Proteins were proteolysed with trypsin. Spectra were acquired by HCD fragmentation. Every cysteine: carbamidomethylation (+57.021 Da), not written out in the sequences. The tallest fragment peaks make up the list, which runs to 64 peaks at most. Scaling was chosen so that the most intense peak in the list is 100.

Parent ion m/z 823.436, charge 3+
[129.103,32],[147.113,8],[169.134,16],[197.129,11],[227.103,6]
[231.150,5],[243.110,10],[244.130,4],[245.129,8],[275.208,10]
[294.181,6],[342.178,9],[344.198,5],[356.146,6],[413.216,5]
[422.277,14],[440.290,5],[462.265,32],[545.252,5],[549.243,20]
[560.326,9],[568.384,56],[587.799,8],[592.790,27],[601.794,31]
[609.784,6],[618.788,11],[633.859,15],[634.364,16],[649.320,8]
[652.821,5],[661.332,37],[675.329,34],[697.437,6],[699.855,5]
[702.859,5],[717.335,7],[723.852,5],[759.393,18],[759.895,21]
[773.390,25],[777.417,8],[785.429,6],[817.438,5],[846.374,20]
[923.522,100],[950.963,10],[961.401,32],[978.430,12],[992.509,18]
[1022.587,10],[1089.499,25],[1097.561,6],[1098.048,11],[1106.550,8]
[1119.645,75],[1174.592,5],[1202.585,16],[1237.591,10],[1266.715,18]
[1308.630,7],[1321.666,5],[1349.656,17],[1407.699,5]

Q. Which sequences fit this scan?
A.
* DGGYRPAEDKIFPVPEEPPVKK (almost certain, 99%)

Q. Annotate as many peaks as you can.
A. y1-H2O 129.103; y1 147.113; internal PV-CO 169.134; internal PV 197.129; internal PE 227.103; internal DK 244.130; internal FP 245.129; y2 275.208; internal PVP 294.181; internal FPV 344.198; internal PEE 356.146; internal PPVK 422.277; y8++ 462.265; b10++ 545.252; b5 549.243; y10++ 560.326; y5 568.384; b11-H2O++ 592.790; b11++ 601.794; y11++ 633.859; y11++ isotope 634.364; internal PVPEEP 649.320; b12++ 675.329; b7 717.335; b13++ 723.852; b14++ 773.390; precursor-H2O+++ 817.438; b8 846.374; y8 923.522; b17++ 950.963; b9 961.401; y9 1022.587; b10 1089.499; y10 1119.645; a11 1174.592; b11 1202.585; y11 1266.715; a12 1321.666; b12 1349.656